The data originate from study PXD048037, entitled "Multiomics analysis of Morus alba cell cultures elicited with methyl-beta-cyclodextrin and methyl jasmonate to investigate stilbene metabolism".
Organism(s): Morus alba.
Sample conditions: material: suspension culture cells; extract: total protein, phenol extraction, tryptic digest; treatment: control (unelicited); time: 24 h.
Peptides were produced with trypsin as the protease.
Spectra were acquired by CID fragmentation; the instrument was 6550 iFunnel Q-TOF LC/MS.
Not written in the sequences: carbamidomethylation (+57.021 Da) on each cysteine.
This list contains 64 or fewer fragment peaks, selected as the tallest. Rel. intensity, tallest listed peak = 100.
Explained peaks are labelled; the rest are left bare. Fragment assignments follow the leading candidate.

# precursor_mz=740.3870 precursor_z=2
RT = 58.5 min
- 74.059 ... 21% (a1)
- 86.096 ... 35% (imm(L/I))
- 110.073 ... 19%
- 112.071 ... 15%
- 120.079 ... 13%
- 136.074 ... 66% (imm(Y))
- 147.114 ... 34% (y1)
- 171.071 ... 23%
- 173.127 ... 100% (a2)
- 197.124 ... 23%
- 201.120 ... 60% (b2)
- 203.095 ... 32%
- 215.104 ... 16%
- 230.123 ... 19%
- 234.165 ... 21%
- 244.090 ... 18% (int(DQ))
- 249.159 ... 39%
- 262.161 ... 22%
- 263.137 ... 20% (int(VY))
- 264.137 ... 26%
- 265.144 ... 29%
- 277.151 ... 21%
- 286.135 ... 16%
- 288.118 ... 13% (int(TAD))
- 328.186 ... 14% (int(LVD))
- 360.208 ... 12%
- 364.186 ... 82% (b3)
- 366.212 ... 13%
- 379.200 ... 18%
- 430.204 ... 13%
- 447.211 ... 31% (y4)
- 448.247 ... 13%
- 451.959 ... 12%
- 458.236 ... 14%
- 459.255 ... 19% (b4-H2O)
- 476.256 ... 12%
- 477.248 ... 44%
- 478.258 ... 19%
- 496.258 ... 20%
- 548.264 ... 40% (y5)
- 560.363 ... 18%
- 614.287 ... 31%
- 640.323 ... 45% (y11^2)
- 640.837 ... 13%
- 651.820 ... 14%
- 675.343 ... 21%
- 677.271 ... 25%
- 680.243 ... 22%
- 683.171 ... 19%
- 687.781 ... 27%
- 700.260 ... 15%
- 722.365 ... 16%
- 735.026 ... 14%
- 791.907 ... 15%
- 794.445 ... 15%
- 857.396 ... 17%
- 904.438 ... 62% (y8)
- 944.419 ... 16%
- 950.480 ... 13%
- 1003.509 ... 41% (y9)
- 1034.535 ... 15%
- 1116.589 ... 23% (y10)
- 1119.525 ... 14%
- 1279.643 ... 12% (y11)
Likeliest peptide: TVYLVDQLTADNK - 0.99
Elemental formula: C65H106N16O23; Theoretical neutral mass: 1478.7617 Da; Matched intensity: 46%; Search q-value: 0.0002; From protein: Pollen-specific protein SF3 (L484_004943, W9S883); Location: 17-29; Observed mass: 1478.759 Da; Residues the ladder does not order: T1-V2, D6-L8, A10-N12